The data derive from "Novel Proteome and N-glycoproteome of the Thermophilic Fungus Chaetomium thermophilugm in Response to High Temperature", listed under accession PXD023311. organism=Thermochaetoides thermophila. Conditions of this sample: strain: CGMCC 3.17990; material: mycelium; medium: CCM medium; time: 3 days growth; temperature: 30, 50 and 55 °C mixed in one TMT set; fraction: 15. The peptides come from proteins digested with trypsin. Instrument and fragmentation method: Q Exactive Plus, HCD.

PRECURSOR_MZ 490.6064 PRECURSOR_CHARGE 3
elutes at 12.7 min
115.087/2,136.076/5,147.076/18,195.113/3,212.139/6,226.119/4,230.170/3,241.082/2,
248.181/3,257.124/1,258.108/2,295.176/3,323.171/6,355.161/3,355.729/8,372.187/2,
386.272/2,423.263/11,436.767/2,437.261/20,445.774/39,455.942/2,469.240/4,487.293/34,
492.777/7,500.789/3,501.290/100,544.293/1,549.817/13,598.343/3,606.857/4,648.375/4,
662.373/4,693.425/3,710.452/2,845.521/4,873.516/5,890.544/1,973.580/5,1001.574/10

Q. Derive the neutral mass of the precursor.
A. 1468.797 Da, obtained as 3 × (m/z − 1.00728).

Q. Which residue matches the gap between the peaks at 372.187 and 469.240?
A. Here the gap is 97.053, a match for proline (P) with its residue mass of 97.053.

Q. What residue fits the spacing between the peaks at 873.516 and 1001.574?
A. Between the peaks lies a gap of 128.058, matching glutamine (Q), for which the residue mass is 128.059.

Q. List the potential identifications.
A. (tmt)-RPLNYQPPQQ
Confidence: 0.99

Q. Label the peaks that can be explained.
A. {"b6^2": 501.290, "b5^2": 437.261, "y1": 147.076, "b7^2": 549.817, "b6": 1001.574, "b4^2": 355.729, "b6-17^2": 492.777, "QPP internal": 323.171, "a6": 973.580, "immonium Y": 136.076, "b5": 873.516, "b9^2": 662.373, "QP internal": 226.119, "y4": 469.240, "a5": 845.521, "PP internal": 195.113, "b4-17": 693.425, "y3-17": 355.161, "b8^2": 598.343, "tag ion": 230.170, "y2-17": 258.108, "b1": 386.272, "b4": 710.452, "y3": 372.187, "y2-18": 257.124}